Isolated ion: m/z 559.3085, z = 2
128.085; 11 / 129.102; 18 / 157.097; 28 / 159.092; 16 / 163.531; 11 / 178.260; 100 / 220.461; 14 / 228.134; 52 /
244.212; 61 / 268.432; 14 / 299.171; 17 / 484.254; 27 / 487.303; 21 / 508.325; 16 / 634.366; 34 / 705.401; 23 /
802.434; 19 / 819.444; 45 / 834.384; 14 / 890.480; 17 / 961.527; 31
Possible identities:
#1 (+43.01)-LAANAFLAQR (0.90)
PTMs: carbamylation on the N-terminus
Theoretical neutral mass: 1116.6040 Da
Precursor mass error: -1.4 ppm
Explained intensity: 56%
Organism: Mus musculus
Observed mass: 1116.602 Da
Residues whose order the peaks leave open: L7-R10
Fragment assignments: 228.134 b(2); 819.444 y(7); 634.366 y(5); 961.527 y(9); 157.097 b(1); 484.254 b(5); 705.401 y(6); 487.303 y(4); 802.434 y(7)-NH3; 129.102 a(1); 890.480 y(8); 299.171 b(3)

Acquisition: The sample analysed here came from Mus musculus. Conditions of this sample: material: liver; time: adult; extract: 80S ribosome (monosome) proteins. Proteolysis: trypsin. Setup: Orbitrap Fusion Lumos, HCD.